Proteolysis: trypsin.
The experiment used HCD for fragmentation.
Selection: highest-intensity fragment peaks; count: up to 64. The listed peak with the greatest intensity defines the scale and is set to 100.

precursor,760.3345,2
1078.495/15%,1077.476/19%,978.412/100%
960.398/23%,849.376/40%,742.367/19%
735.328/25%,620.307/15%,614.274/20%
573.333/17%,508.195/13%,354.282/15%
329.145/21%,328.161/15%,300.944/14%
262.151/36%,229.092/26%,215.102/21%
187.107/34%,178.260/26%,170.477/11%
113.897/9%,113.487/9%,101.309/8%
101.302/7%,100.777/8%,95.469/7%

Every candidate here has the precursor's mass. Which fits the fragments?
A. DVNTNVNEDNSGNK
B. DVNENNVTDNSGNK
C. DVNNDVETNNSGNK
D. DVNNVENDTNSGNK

D

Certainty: 0.99
Fragment assignments:
620.307: y6
735.328: y7
849.376: y8
978.412: y9
1077.476: y10
215.102: b2
329.145: b3
960.398: y9-H2O
187.107: a2
229.092: int(NN)
328.161: int(VNN)